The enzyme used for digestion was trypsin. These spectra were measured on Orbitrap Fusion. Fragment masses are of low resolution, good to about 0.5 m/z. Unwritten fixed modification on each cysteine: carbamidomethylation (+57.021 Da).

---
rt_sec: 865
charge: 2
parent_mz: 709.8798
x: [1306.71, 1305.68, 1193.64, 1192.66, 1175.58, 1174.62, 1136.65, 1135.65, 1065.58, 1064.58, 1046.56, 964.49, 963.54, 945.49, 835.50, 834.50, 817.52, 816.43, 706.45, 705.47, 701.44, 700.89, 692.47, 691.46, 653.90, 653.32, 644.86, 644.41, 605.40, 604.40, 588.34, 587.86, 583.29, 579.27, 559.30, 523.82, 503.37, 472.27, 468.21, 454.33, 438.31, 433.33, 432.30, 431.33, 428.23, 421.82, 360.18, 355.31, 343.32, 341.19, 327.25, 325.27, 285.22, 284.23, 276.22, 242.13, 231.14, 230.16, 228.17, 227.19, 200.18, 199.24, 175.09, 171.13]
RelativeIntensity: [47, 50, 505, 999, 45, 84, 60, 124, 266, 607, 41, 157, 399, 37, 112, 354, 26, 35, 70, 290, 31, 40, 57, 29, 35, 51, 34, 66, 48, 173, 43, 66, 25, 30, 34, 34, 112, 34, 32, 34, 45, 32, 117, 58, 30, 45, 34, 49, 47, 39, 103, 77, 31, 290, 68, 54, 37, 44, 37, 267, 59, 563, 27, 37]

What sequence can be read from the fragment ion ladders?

Precursor m/z 709.8798, charge 2+, neutral mass 1417.745 Da.

y series (read from the C-terminus; start 19.018, water plus a proton):
y1 175.09: +156.07 = R
y2 276.22: +101.13 = T
y(n) 432.30: +156.08 = maybe R, or G + V; order not shown
y(n) 503.37: +71.07 = A
y(n) 604.40: +101.03 = T
y(n) 705.47: +101.07 = T
y(n) 834.50: +129.03 = E
y(n) 963.54: +129.04 = E
y(n) 1064.58: +101.04 = T
y(n) 1135.65: +71.07 = A
y(n) 1192.66: +57.01 = G
y(n) 1305.68: +113.02 = L/I
Last y ion to MH+: 113.07 = L/I

b ladder from the N-terminus, baseline proton = 1.007:
b2 227.19: +226.18 = maybe E + P, or L/I + L/I; order not shown
b3 284.23: +57.04 = G
b4 355.31: +71.08 = A

The steps fix LLGATEETTA(156.08 Da)TR, where a mass stands for residues that they leave open. Each L may be isoleucine.

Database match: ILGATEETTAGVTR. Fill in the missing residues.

- GV: calculated 156.090, observed 156.08
Peptide mass: 1417.741 Da (calculated).

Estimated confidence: 0.99
Assignments: y1 175.09; a2 199.24; b2 227.19; y2 276.22; b3 284.23; a4 327.25; b4 355.31; y4 432.30; y4+i 433.33; b5-H2O 438.31; y5 503.37; y6 604.40; y6+i 605.40; precursor-H2O^2 700.89; y7 705.47; y7+i 706.45; y8-H2O 816.43; y8 834.50; y8+i 835.50; y9-H2O 945.49; y9 963.54; y9+i 964.49; y10-H2O 1046.56; y10 1064.58; y10+i 1065.58; y11 1135.65; y11+i 1136.65; y12-H2O 1174.62; y12 1192.66; y12+i 1193.64; y13 1305.68; y13+i 1306.71